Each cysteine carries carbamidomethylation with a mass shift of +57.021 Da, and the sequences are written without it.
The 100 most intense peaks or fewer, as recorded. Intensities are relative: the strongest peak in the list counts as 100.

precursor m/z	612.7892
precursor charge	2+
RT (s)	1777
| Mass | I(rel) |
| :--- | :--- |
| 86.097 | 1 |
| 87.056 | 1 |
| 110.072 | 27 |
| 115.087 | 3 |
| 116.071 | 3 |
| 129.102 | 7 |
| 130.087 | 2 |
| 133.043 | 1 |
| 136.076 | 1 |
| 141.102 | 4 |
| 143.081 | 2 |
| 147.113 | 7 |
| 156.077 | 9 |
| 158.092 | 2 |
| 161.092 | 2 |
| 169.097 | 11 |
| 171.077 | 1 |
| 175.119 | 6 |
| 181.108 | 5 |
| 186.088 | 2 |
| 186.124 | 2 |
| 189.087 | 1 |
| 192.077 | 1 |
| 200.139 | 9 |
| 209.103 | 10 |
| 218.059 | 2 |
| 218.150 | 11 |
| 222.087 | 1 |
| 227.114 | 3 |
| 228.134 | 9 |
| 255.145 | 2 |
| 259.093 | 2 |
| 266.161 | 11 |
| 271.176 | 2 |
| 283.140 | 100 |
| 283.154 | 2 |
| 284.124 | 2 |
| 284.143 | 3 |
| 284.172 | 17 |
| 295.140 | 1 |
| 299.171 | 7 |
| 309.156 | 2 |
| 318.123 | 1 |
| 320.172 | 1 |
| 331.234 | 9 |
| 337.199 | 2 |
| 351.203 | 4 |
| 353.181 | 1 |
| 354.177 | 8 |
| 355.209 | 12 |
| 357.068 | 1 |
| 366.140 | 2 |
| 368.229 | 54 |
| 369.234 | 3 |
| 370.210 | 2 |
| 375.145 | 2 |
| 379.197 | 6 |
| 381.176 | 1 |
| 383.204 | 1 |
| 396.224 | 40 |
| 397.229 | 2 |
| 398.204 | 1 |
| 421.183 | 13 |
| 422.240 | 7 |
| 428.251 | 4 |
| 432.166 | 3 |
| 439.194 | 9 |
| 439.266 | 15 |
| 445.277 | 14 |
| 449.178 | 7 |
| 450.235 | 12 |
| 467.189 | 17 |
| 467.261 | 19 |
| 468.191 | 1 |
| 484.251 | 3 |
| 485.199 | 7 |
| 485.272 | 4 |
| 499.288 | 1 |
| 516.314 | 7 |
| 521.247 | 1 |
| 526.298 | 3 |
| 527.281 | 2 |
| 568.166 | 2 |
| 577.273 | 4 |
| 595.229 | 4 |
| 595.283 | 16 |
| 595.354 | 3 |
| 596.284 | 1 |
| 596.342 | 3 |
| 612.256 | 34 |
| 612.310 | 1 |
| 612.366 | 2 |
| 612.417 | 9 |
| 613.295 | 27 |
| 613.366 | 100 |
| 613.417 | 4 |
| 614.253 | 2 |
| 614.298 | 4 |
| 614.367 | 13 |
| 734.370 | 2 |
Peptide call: STSSQNSDGTIK [fairly confident]
Molecular formula: C47H81N15O23
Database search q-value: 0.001
Residues the ladder does not order: S1-T2, S3-Q5, N6-I11
Annotation:
86.097  imm. L/I
87.056  imm. N
129.102  y1-H2O+
130.087  y1-NH3+
147.113  y1+
161.092  a2+
171.077  b2-H2O+
189.087  b2+
734.370  y7+

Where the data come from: The sample under study is from Staphylococcus aureus. Recorded for this sample: strain: SA191REV (sequence type 239); material: cells; medium: LB. The digesting enzyme was trypsin. Note that the instrument was Q Exactive HF.